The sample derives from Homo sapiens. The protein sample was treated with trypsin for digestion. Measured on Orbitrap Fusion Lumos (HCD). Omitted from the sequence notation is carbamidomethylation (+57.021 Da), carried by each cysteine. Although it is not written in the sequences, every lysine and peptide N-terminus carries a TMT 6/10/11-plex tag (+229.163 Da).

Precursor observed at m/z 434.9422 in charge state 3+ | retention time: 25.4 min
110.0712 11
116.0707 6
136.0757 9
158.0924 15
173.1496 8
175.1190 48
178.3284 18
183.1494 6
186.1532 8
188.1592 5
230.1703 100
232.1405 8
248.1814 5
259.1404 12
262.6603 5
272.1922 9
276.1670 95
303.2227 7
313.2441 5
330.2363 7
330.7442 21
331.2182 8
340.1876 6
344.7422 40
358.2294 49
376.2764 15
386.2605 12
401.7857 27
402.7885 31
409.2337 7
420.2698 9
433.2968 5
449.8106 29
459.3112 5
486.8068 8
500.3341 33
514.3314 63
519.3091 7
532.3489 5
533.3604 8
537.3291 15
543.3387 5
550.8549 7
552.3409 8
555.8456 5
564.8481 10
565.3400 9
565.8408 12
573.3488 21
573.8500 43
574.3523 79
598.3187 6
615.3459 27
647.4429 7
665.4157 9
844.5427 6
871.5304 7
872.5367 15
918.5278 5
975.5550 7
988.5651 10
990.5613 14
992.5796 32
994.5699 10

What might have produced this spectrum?
* TKPLETR (0.98)

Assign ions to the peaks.
y1+ 175.1190; y2+ 276.1670; y5+ 615.3459; y6++ 486.8068; b1+ 331.2182; b2++ 344.7422; b4++ 449.8106; b5++ 514.3314; y1-NH3+ 158.0924; y2-NH3+ 259.1404; y5-NH3+ 598.3187; b6-H2O++ 555.8456; a1+ 303.2227; int. PLE 340.1876; cleaved tag 230.1703

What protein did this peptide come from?
3-ketodihydrosphingosine reductase (KDSR, Q06136), residues 230 to 236.